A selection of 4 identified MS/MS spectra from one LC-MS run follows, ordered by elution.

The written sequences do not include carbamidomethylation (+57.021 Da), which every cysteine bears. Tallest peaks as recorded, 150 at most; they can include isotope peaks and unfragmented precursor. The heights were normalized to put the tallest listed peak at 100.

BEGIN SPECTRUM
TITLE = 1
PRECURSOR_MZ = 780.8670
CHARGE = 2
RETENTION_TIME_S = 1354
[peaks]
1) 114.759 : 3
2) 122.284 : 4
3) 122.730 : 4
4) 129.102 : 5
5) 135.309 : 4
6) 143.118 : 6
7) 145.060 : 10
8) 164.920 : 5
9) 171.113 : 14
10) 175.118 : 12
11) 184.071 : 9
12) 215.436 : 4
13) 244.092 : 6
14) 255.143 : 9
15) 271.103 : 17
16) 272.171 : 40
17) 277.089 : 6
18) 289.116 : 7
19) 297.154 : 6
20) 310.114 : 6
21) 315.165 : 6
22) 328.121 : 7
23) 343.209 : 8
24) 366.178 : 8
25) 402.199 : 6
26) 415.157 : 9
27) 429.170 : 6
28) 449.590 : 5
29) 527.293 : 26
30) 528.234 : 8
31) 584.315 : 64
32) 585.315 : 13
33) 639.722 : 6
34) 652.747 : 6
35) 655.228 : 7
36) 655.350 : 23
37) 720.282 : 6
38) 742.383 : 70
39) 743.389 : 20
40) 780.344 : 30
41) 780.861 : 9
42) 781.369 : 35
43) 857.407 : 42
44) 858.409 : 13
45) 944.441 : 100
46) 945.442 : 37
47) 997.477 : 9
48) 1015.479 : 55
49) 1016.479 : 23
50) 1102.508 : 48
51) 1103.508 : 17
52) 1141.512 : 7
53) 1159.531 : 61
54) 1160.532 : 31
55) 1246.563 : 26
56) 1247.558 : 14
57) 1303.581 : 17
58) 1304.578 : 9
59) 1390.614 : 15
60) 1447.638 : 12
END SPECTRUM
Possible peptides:
1) LGSGSGSASDSAGPSAPR: 0.99
PTMs: none
Formula: C61H101N21O27
Intensity explained: 80%
Annotation: 175.118 [y1], 272.171 [y2], 343.209 [y3], 527.293 [y5], 584.315 [y6], 655.350 [y7], 742.383 [y8], 857.407 [y9], 944.441 [y10], 1015.479 [y11], 1102.508 [y12], 1159.531 [y13], 1246.563 [y14], 1303.581 [y15], 1390.614 [y16], 1447.638 [y17], 171.113 [b2], 315.165 [b4], 402.199 [b5], 255.143 [y2-NH3], 1141.512 [y13-H2O], 297.154 [b4-H2O], 143.118 [a2], 780.861 [prec^2], 145.060 [internal GS], 289.116 [internal GSGS], 585.315 [y6 iso1], 743.389 [y8 iso1], 858.409 [y9 iso1], 945.442 [y10 iso1], 1016.479 [y11 iso1], 1103.508 [y12 iso1], 1160.532 [y13 iso1], 1247.558 [y14 iso1], 1304.578 [y15 iso1]

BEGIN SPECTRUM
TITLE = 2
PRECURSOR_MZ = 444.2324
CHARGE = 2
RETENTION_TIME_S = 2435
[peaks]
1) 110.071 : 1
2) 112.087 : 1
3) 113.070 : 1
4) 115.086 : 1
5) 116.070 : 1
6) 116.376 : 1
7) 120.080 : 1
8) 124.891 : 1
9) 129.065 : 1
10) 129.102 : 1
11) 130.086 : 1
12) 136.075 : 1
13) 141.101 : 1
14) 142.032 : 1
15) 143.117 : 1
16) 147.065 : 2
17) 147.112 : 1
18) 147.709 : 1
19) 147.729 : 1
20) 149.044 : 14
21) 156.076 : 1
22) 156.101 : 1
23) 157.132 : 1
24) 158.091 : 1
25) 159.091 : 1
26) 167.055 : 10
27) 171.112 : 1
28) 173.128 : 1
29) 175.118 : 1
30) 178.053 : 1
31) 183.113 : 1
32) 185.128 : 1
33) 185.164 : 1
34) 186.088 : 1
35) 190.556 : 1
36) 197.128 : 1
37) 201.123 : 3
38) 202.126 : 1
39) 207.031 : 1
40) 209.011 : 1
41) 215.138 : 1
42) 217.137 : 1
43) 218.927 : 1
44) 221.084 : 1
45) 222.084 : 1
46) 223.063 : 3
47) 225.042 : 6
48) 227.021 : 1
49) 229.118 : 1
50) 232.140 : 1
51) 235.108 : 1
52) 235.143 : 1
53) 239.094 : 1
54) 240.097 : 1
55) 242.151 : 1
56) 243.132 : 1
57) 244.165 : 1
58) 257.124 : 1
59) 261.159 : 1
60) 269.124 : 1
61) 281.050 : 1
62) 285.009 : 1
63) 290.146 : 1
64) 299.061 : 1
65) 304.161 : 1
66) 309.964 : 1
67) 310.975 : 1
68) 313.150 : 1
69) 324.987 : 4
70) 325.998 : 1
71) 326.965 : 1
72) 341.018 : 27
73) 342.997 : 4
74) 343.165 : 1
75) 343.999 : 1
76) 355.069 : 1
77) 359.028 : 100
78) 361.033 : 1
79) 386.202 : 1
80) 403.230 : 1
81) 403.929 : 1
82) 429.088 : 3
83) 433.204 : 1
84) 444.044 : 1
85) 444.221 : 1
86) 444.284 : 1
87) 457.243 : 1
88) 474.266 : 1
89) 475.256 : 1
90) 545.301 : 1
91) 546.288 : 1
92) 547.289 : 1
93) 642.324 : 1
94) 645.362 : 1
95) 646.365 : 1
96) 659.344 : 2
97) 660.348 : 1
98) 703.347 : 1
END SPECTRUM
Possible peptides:
1) DINAALDR: 0.90
PTMs: none
Formula: C36H62N12O14
Intensity explained: 5%
Annotation: 175.118 [y1], 290.146 [y2], 403.230 [y3], 474.266 [y4], 545.301 [y5], 659.344 [y6], 229.118 [b2], 343.165 [b3], 158.091 [y1-NH3], 386.202 [y3-NH3], 457.243 [y4-NH3], 642.324 [y6-NH3], 201.123 [a2], 112.087 [imm(R-NH3)], 202.126 [a2 iso1], 660.348 [y6 iso1]

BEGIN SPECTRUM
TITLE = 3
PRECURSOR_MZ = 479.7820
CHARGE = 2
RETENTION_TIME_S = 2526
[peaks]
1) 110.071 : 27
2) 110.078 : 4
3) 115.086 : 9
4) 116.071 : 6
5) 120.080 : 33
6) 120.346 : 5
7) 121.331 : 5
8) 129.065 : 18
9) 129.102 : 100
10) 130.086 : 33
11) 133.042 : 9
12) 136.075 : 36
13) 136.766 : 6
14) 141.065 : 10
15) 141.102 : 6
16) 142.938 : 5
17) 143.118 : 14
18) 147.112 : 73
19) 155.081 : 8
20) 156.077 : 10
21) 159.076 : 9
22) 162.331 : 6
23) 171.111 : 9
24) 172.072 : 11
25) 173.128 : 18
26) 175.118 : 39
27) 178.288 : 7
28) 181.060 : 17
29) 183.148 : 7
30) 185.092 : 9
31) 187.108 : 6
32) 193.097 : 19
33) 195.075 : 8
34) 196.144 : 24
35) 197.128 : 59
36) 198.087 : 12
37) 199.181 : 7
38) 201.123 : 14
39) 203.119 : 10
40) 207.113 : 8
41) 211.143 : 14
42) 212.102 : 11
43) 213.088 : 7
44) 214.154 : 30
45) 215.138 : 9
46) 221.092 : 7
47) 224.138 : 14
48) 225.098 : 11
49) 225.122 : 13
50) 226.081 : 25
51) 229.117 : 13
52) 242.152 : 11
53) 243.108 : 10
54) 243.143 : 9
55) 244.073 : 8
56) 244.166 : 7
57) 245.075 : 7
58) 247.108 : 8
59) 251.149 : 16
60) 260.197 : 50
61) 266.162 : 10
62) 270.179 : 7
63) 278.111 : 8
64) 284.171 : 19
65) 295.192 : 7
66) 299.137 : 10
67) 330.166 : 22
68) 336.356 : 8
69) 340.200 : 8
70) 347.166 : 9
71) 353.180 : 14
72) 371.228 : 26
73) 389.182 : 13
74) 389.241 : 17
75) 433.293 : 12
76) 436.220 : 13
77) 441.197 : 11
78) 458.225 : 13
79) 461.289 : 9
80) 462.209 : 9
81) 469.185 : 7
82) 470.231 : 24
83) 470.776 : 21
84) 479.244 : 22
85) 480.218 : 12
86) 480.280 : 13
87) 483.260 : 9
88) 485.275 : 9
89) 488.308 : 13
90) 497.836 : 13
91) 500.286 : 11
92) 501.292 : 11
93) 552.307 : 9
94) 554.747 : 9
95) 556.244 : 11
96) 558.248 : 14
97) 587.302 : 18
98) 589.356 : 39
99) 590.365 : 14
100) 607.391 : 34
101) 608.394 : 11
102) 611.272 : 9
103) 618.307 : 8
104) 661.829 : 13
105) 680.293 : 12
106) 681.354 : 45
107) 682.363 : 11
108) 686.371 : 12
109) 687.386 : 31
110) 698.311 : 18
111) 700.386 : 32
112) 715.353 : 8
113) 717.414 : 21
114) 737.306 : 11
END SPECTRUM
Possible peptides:
1) QLQTVEIK: 0.99
PTMs: none
Formula: C42H75N11O14
Intensity explained: 33%
Protein match: Heavy metal-associated isoprenylated plant protein 26 (HIPP26, Q9SZN7)
Annotation: 147.112 [y1], 260.197 [y2], 389.241 [y3], 488.308 [y4], 589.356 [y5], 717.414 [y6], 242.152 [b2], 129.102 [y1-H2O], 130.086 [y1-NH3], 371.228 [y3-H2O], 700.386 [y6-NH3], 224.138 [b2-H2O], 225.122 [b2-NH3], 353.180 [b3-NH3], 681.354 [b6-H2O], 214.154 [a2], 470.776 [prec-H2O^2], 330.166 [internal TVE], 458.225 [internal QTVE], 682.363 [b6-H2O iso1]

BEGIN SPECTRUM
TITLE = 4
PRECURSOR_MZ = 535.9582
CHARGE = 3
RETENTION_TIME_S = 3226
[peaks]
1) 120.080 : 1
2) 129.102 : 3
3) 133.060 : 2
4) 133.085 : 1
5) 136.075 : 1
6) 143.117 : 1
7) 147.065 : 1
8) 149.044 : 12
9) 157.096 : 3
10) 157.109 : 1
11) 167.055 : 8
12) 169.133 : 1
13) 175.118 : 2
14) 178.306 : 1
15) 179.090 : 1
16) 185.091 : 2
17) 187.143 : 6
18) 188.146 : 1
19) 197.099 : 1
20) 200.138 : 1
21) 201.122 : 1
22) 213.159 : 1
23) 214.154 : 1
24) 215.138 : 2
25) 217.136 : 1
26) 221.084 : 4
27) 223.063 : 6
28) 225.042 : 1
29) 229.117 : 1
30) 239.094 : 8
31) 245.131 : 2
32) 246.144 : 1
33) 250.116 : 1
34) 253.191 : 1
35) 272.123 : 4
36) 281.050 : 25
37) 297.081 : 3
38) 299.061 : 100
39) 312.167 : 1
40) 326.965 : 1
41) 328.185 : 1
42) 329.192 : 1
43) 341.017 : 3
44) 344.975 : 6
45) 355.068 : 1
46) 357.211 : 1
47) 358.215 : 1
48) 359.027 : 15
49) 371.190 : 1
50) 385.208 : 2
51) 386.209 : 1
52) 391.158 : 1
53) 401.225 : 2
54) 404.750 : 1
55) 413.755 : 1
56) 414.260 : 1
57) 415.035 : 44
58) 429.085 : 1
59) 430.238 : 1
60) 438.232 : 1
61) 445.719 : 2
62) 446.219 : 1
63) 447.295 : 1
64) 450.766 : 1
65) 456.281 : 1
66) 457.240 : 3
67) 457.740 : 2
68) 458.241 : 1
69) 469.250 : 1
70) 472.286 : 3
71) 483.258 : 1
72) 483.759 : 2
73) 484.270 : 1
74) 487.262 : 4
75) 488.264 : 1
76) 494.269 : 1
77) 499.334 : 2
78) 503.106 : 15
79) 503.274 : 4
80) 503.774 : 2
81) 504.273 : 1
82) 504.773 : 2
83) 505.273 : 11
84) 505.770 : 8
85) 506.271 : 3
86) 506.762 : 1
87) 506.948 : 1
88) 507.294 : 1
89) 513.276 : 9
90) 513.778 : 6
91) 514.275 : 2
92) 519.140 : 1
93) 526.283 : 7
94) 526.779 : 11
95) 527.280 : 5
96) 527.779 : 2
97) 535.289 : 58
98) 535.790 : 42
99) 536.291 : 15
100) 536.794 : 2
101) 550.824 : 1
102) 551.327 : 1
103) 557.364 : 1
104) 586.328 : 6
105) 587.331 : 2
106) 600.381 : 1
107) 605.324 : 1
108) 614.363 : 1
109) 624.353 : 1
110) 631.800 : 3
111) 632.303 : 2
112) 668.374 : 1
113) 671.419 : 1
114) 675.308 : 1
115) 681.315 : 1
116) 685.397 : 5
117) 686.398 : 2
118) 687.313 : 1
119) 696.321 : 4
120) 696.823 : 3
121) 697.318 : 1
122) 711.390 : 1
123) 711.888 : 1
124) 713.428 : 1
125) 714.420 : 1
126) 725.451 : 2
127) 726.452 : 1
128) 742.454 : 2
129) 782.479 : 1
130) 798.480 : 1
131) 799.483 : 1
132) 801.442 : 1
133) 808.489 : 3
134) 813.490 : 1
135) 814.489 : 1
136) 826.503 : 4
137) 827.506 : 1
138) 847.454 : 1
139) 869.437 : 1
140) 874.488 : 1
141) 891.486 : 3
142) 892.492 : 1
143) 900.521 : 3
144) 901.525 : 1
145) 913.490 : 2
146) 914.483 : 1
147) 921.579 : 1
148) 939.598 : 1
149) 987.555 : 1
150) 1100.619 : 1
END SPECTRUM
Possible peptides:
1) SPSSFSISAAAKPTVR: 0.90
PTMs: none
Formula: C70H116N20O23
Intensity explained: 6%
Protein match: Zinc-finger homeodomain protein 5 (ZHD5, Q9FRL5)
Annotation: 175.118 [y1], 472.286 [y4], 600.381 [y5], 671.419 [y6], 742.454 [y7], 813.490 [y8], 900.521 [y9], 450.766 [y9^2], 550.824 [y11^2], 624.353 [y12^2], 711.390 [y14^2], 506.948 [y15^3], 185.091 [b2], 272.123 [b3], 157.109 [y1-H2O], 157.096 [a2], 120.080 [imm(F)], 551.327 [y11^2 iso1], 711.888 [y14^2 iso1], 814.489 [y8 iso1], 901.525 [y9 iso1]
Another precursor seems to contribute: GVDIVVGTPGR (2+), giving 329.192 [y3], 385.208 [b4], 430.238 [y4], 487.262 [y5], 586.328 [y6], 685.397 [y7], 798.480 [y8]

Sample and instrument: Sample organism: Arabidopsis thaliana. Two-week-old PRR9:PRR9-GFP seedlings, 5 h blue light; GFP-Trap immunoprecipitation, on-bead trypsin digestion; 20 cm EASY-Spray C18 nanoLC, 75 min gradient; Orbitrap Fusion Lumos DDA with HCD; Proteome Discoverer 2.4 with phosphorylation as variable modification. Enzymatic digestion was performed using trypsin. Spectra were recorded on Orbitrap Fusion Lumos using HCD fragmentation.